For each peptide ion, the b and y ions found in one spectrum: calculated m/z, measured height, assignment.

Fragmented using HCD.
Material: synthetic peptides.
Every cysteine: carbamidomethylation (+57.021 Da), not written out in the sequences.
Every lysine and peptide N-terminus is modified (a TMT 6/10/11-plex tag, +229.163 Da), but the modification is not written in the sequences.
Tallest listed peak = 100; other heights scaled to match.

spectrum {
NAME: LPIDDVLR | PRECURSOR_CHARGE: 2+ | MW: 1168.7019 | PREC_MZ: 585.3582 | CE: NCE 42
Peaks
mz=175.119 int=100 = y(1)
mz=288.203 int=17 = y(2)
mz=343.254 int=46 = b(1)
mz=387.271 int=37 = y(3)
mz=502.298 int=28 = y(4)
mz=553.391 int=4 = b(3)
mz=617.325 int=4 = y(5)
mz=668.418 int=9 = b(4)
mz=783.445 int=26 = b(5)
mz=827.462 int=35 = y(7)
mz=995.597 int=7 = b(7)
}

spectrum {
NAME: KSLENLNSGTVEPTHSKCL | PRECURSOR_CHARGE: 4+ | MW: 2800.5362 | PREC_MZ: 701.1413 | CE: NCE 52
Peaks
mz=292.133 int=5 = y(2)
mz=294.218 int=7 = b(1)++
mz=337.734 int=22 = b(2)++
mz=394.276 int=22 = b(3)++
mz=437.244 int=4 = y(5)++
mz=458.797 int=61 = b(4)++
mz=515.818 int=100 = b(5)++
mz=536.295 int=4 = y(7)++
mz=572.361 int=20 = b(6)++
mz=587.428 int=13 = b(1)
mz=629.382 int=19 = b(7)++
mz=649.390 int=10 = y(3)
mz=672.898 int=4 = b(8)++
mz=674.460 int=6 = b(2)
mz=701.409 int=2 = b(9)++
mz=736.422 int=18 = y(4)
mz=787.544 int=4 = b(3)
mz=801.467 int=2 = b(11)++
mz=873.481 int=7 = y(5)
mz=916.587 int=4 = b(4)
mz=1030.630 int=10 = b(5)
mz=1071.582 int=1 = y(7)
}

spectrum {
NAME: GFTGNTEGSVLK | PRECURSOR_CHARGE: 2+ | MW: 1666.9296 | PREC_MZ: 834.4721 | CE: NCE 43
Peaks
mz=287.192 int=100 = b(1)
mz=376.276 int=92 = y(1)
mz=434.260 int=58 = b(2)
mz=489.360 int=41 = y(2)
mz=535.308 int=26 = b(3)
mz=588.428 int=9 = y(3)
mz=592.329 int=19 = b(4)
mz=675.460 int=6 = y(4)
mz=706.372 int=33 = b(5)
mz=732.482 int=13 = y(5)
mz=807.420 int=11 = b(6)
mz=861.524 int=5 = y(6)
mz=936.462 int=13 = b(7)
mz=962.572 int=3 = y(7)
mz=993.484 int=12 = b(8)
mz=1080.516 int=16 = b(9)
mz=1179.584 int=3 = b(10)
mz=1292.668 int=2 = b(11)
}

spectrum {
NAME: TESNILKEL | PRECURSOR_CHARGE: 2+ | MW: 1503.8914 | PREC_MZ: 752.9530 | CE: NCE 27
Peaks
mz=331.218 int=14 = b(1)
mz=460.260 int=34 = b(2)
mz=547.292 int=9 = b(3)
mz=618.402 int=24 = y(3)
mz=622.884 int=67 = b(7)++
mz=661.335 int=13 = b(4)
mz=687.406 int=100 = b(8)++
mz=731.486 int=31 = y(4)
mz=774.419 int=23 = b(5)
mz=844.570 int=7 = y(5)
mz=887.504 int=15 = b(6)
mz=958.613 int=7 = y(6)
mz=1045.646 int=21 = y(7)
mz=1174.688 int=8 = y(8)
}

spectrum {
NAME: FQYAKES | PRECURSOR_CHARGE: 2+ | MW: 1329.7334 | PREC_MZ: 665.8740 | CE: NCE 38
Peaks
mz=377.239 int=100 = b(1)
mz=505.297 int=84 = b(2)
mz=548.831 int=40 = b(5)++
mz=592.350 int=53 = y(3)
mz=613.353 int=81 = b(6)++
mz=663.387 int=62 = y(4)
mz=668.361 int=50 = b(3)
mz=739.398 int=37 = b(4)
mz=826.451 int=60 = y(5)
mz=954.509 int=56 = y(6)
}

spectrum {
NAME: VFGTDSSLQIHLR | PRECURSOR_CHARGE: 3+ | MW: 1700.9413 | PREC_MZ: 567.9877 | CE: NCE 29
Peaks
mz=175.119 int=18 = y(1)
mz=269.677 int=9 = y(4)++
mz=288.203 int=18 = y(2)
mz=329.239 int=18 = b(1)
mz=390.248 int=18 = y(6)++
mz=425.262 int=64 = y(3)
mz=433.764 int=9 = y(7)++
mz=477.280 int=27 = y(8)++
mz=533.328 int=18 = b(3)
mz=538.346 int=73 = y(4)
mz=634.376 int=18 = b(4)
mz=666.405 int=100 = y(5)
mz=707.880 int=18 = b(11)++
mz=749.403 int=45 = b(5)
mz=779.489 int=27 = y(6)
mz=836.435 int=18 = b(6)
mz=866.521 int=18 = y(7)
mz=923.467 int=45 = b(7)
mz=1036.551 int=18 = b(8)
}